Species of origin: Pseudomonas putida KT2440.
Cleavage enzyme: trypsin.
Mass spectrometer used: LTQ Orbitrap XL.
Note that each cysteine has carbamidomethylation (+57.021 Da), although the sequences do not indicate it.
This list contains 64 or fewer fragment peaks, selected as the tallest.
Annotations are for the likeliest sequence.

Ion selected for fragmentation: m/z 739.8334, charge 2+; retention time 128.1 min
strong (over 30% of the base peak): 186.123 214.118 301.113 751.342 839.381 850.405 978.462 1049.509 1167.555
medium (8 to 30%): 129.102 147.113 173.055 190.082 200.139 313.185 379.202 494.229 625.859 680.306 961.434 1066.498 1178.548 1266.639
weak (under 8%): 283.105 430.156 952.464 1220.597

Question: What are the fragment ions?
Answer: {"y1": 147.11, "y3": 379.20, "y4": 494.23, "y5": 680.31, "y6": 751.34, "y7": 850.41, "y8": 978.46, "y9": 1049.51, "y10": 1178.55, "b2": 173.06, "b3": 301.11, "b4": 430.16, "y1-H2O": 129.10, "y8-NH3": 961.43, "b3-H2O": 283.11}

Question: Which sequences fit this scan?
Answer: DGQEAQVAWDTMK, very high
Looks chimeric with: NVVTNIGGMYQQR, charge 2, m/z 740.37; its peaks: b2 214.12, b3 313.19, y7 839.38, y8 952.46, y10 1167.56